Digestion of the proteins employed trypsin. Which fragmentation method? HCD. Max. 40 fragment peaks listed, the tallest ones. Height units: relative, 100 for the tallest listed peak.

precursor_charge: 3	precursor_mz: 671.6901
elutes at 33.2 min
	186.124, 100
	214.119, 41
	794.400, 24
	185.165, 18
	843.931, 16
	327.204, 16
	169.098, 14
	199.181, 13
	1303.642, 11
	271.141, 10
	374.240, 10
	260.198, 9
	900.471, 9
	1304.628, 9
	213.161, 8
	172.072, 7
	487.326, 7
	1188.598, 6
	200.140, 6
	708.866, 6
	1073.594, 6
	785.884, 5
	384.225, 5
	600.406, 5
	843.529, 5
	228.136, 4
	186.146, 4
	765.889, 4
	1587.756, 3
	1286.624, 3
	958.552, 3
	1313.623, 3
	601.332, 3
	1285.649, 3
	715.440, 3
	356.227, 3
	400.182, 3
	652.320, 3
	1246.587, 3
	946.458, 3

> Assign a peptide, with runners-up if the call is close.
NVIVGNLDDDDKDILNLK
ID confidence: 99%

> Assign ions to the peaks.
m/z 260.198: y2
m/z 374.240: y3
m/z 487.326: y4
m/z 600.406: y5
m/z 715.440: y6
m/z 843.529: y7
m/z 958.552: y8
m/z 1073.594: y9
m/z 1188.598: y10
m/z 1303.642: y11
m/z 652.320: y11 2+
m/z 708.866: y12 2+
m/z 765.889: y13 2+
m/z 794.400: y14 2+
m/z 843.931: y15 2+
m/z 900.471: y16 2+
m/z 214.119: b2
m/z 327.204: b3
m/z 1285.649: y11-H2O
m/z 1286.624: y11-NH3
m/z 785.884: y14-NH3 2+
m/z 186.124: a2
m/z 172.072: internal GN
m/z 185.165: internal VI-CO
m/z 200.140: internal NL-CO
m/z 213.161: internal VI
m/z 228.136: internal NL
m/z 271.141: internal VGN
m/z 384.225: internal IVGN
m/z 400.182: internal GNLD

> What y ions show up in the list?
y2, y3, y4, y5, y6, y7, y8, y9, y10, y11, y12, y13, y14, y15 and y16.

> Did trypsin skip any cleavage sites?
1 in total, after K12.